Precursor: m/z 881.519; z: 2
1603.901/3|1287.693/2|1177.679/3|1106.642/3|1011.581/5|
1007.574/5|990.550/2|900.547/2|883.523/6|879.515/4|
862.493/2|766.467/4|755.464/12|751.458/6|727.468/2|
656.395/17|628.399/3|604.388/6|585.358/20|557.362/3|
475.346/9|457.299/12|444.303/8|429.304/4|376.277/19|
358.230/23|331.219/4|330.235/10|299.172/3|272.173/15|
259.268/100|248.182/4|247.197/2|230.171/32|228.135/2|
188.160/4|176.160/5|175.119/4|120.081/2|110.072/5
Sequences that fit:
1. [TMT6plex]-QVQAVQQFEVK[TMT6plex] (99%)
Modifications: a TMT 6/10/11-plex tag on the N-terminus and a TMT 6/10/11-plex tag on K11; Molecular formula: C74[13C]8H134N18[15N]2O22; Monoisotopic mass: 1761.0191 Da; Intensity explained: 58%; Species: Bacillus subtilis; Order not fixed by the main ion series: none
Matched peaks:
immonium F 120.081
int. VQ 228.135
whole tag 230.171
int. VQA 299.172
a(1) 330.235
b(1) 358.230
y(1) 376.277
a(2) 429.304
b(2) 457.299
y(2) 475.346
a(3) 557.362
b(3) 585.358
y(3) 604.388
a(4) 628.399
b(4) 656.395
a(5) 727.468
y(4) 751.458
b(5) 755.464
y(5)-NH3 862.493
y(5) 879.515
b(6) 883.523
y(6)-NH3 990.550
y(6) 1007.574
b(7) 1011.581
y(7) 1106.642
y(8) 1177.679
b(9) 1287.693

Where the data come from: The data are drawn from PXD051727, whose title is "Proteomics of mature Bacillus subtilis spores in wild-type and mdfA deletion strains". The biological source of the sample is Bacillus subtilis PY79. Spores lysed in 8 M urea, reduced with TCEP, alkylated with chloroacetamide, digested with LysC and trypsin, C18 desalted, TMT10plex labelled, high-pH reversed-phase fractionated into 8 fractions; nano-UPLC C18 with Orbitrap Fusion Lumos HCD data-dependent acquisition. Experimental condition: strain: PY79; material: mature spores; extract: high pH reversed-phase peptide fraction; fraction: 4. Protein cleavage by trypsin.